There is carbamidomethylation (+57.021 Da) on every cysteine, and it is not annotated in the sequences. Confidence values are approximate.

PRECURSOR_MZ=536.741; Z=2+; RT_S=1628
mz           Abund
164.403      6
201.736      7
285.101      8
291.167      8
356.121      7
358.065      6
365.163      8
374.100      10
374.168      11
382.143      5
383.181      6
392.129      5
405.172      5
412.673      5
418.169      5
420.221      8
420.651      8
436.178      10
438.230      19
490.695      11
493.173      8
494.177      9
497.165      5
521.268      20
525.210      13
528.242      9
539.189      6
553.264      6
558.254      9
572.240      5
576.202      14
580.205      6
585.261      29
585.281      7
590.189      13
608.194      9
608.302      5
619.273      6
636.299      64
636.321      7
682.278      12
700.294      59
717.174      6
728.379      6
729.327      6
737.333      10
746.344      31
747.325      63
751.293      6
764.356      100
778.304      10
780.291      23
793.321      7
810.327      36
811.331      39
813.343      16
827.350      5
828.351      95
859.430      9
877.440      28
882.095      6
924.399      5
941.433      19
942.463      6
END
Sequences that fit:
#1 MIQDM(+15.99)FSGK	firm, 99%
Intensity explained: 55% | Backbone bonds with an ion: 6 of 8 | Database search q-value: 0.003 | Order not shown by the fragments: S7-K9
Matched peaks: 764.356: y7-CH4SO | 828.351: y7 | 636.299: y6-CH4SO | 700.294: y6 | 811.331: y7-NH3 | 810.327: y7-H2O | 585.261: y5 | 877.440: y8-CH4SO | 521.268: y5-CH4SO | 438.230: y4 | 941.433: y8 | 682.278: y6-H2O | 291.167: y3 | 420.221: y4-H2O | 382.143: M(+15.99)FS internal | 497.165: DM(+15.99)FS internal | 924.399: y8-NH3

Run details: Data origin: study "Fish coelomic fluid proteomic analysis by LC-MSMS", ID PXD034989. Enzyme used for proteolysis: trypsin. Instrument for these spectra: timsTOF Pro.